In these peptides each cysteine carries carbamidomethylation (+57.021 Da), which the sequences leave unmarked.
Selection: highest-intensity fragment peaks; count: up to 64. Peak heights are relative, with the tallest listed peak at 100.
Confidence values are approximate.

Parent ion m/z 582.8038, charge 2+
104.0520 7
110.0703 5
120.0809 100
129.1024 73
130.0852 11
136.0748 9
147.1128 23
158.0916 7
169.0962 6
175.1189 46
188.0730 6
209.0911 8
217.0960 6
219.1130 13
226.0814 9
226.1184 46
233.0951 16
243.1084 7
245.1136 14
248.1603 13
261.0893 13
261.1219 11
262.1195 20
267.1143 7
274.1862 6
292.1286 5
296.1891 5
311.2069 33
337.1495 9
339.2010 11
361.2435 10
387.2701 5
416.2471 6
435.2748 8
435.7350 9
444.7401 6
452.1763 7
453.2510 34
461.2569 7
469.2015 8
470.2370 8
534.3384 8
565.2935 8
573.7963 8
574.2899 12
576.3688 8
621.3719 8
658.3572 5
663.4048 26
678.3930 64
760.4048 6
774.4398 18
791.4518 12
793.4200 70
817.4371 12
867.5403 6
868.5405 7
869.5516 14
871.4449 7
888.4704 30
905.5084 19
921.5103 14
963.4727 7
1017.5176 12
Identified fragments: 175.1189 -> y1; 274.1862 -> y2; 387.2701 -> y3; 534.3384 -> y4; 621.3719 -> y5; 678.3930 -> y6; 793.4200 -> y7; 921.5103 -> y8; 461.2569 -> y8²⁺; 158.0916 -> y1-NH3; 226.0814 -> b2-H2O; 469.2015 -> b4-H2O; 573.7963 -> p-H2O²⁺; 574.2899 -> p-NH3²⁺; 292.1286 -> internal GSF; 120.0809 -> F immonium
Peptide call: ENKDGSFLVR (confidence 99%)
Modifications: none
Calculated mass: 1163.5935 Da
Matched intensity: 36%
Bonds covered: 8 of 9
Measured neutral mass: 1163.593 Da
Stretches of unproven order: E1-N2

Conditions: The sample: run type: standard. Dissociation method: HCD. Material: synthetic peptides.